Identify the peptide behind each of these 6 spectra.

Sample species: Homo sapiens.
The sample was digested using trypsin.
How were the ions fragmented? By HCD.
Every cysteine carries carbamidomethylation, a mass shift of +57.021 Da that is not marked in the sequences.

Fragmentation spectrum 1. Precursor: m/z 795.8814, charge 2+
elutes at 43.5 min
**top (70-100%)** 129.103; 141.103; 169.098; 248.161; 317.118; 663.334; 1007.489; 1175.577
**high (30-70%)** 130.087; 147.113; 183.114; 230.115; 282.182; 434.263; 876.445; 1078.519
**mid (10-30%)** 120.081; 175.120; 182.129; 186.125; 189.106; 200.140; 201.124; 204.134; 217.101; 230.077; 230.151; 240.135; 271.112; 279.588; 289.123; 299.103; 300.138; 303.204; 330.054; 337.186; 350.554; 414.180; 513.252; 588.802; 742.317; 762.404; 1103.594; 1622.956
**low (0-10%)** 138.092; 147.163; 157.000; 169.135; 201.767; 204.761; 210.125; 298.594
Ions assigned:
y1+: 147.113
y2+: 248.161
y4+: 434.263
y6+: 663.334
y7+: 762.404
y8+: 876.445
y9+: 1007.489
y10+: 1078.519
y11+: 1175.577
b4+: 513.252
y1-NH3+: 130.087
y2-H2O+: 230.151
a1+: 129.103
int PA-CO: 141.103
int PA: 169.098
int VT-H2O: 183.114
int VT: 201.124
int ND: 230.077
int PAM: 300.138
int PAMN: 414.180
Plausible peptides:
  [Carbamyl]-LCVPAMNVNDSVTK (confidence 90%)

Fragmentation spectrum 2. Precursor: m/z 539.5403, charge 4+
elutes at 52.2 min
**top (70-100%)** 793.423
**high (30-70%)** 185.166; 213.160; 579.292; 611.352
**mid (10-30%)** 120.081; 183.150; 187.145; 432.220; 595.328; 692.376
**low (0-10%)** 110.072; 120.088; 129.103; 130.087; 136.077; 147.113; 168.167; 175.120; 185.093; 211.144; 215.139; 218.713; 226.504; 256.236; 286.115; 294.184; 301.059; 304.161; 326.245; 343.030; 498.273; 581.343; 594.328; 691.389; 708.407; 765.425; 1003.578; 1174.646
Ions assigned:
y1+: 175.120
y2+: 304.161
y3+: 432.220
y4+: 579.292
y5+: 692.376
y6+: 793.423
y15+++: 581.343
int PI-CO: 183.150
int LV-CO: 185.166
int IT-CO: 187.145
int PI: 211.144
int LV: 213.160
int IT: 215.139
int NGN: 286.115
int LVI: 326.245
imm(F): 120.081
Plausible peptides:
  [Acetyl]-AENGKLVINGNPITIFQER (confidence 90%)

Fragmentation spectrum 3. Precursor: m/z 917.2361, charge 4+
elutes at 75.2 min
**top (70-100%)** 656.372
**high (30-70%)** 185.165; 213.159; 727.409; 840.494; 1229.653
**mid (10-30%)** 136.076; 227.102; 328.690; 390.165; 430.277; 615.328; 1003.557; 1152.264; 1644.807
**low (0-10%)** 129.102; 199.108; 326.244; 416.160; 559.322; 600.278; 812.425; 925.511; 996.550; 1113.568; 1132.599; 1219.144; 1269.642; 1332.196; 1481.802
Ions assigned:
y4+: 430.277
y5+: 559.322
y6+: 656.372
y6++: 328.690
y7+: 727.409
y8+: 840.494
y9+: 1003.557
y10+: 1132.599
y11+: 1229.653
y11++: 615.328
y15+: 1644.807
b2+: 213.159
b3+: 326.244
b7+: 812.425
b8+: 925.511
b9+: 996.550
b13+: 1481.802
b22++: 1219.144
b24++: 1332.196
a2+: 185.165
int TP: 199.108
int EP: 227.102
int PEY: 390.165
int PCGT: 416.160
imm(Y): 136.076
Plausible peptides:
  IVISDFHLAKLEN[Deamidated]GLIKEPCGTPEYLAPEVVGR (confidence 90%)

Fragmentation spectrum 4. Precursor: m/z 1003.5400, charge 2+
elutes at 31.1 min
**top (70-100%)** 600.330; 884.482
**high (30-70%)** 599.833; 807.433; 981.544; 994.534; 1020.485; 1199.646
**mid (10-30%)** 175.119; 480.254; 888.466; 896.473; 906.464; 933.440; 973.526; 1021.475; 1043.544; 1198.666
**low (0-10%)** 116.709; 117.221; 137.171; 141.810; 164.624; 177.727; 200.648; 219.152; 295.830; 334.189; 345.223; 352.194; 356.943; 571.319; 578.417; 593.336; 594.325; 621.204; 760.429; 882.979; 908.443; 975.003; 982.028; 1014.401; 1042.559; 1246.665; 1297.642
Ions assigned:
y1+: 175.119
y3+: 345.223
y7+: 760.429
y10+: 1043.544
y11+: 1199.646
y11++: 600.330
y16++: 896.473
b3+: 352.194
b4+: 480.254
b5+: 593.336
b7+: 807.433
y12-NH3+: 1297.642
b3-H2O+: 334.189
parent-H2O++: 994.534
Plausible peptides:
  ITHQIVDRPGQ[Deamidated]QTSVIGR (confidence 95%)

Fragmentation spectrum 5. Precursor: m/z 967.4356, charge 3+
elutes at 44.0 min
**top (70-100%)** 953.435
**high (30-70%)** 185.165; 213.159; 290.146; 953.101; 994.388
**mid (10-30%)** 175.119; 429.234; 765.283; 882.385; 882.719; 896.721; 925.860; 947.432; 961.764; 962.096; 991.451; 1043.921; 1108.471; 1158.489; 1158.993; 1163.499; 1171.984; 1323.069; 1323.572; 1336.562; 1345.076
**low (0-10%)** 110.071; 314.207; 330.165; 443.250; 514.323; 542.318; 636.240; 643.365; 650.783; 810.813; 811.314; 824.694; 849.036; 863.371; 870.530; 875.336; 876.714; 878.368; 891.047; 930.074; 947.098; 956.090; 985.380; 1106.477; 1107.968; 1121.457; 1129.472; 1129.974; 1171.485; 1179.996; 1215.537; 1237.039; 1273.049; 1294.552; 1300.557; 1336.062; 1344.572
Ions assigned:
y1+: 175.119
y2+: 290.146
y5+: 636.240
y6+: 765.283
y7+: 878.368
y8+: 991.451
y9+: 1106.477
y10+: 1163.499
y11+: 1300.557
y11++: 650.783
y13++: 810.813
y14++: 875.336
y15++: 925.860
y16++: 994.388
y17++: 1043.921
y18++: 1129.472
y19++: 1179.996
y22++: 1344.572
y22+++: 896.721
b2+: 213.159
b3+: 314.207
b4+: 429.234
b5+: 542.318
b6+: 643.365
y16-H2O++: 985.380
y19-NH3++: 1171.485
y22-NH3++: 1336.062
a2+: 185.165
a5+: 514.323
parent-NH3+++: 961.764
int TDL: 330.165
imm(H): 110.071
y13++ M+1: 811.314
parent-NH3+++ M+1: 962.096
y18++ M+1: 1129.974
y19-NH3++ M+1: 1171.984
y22-NH3++ M+1: 1336.562
y22++ M+1: 1345.076
Plausible peptides:
  LVTDLTK[Carbamyl]VHTECCHGDLLECADDR (confidence 99%)

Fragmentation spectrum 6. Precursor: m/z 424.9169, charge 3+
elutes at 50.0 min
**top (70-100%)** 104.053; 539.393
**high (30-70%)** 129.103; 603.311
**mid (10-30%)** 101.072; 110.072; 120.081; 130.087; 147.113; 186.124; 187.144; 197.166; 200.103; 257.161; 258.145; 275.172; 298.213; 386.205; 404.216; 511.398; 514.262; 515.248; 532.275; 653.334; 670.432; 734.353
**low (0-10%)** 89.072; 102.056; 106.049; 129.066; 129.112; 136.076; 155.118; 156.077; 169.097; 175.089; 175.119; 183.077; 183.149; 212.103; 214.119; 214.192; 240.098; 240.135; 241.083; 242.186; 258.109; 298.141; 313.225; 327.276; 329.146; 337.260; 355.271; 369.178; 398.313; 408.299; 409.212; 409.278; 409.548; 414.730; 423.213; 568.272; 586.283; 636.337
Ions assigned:
y1+: 147.113
y2+: 275.172
y3+: 404.216
y4+: 532.275
y5+: 603.311
y6+: 734.353
b2+: 242.186
b3+: 355.271
b5+: 539.393
b6+: 670.432
y1-H2O+: 129.103
y1-NH3+: 130.087
y2-H2O+: 257.161
y2-NH3+: 258.145
y3-H2O+: 386.205
y4-H2O+: 514.262
y4-NH3+: 515.248
y5-NH3+: 586.283
b3-H2O+: 337.260
b4-H2O+: 408.299
b4-NH3+: 409.278
a2+: 214.192
a3+: 327.276
a5+: 511.398
int AQ: 200.103
int QE-H2O: 240.098
int QE: 258.109
int LLA: 298.213
int AQE: 329.146
imm(Q): 101.072
imm(E): 102.056
imm(M): 104.053
Plausible peptides:
  KLLALMAQEQK (confidence 99%)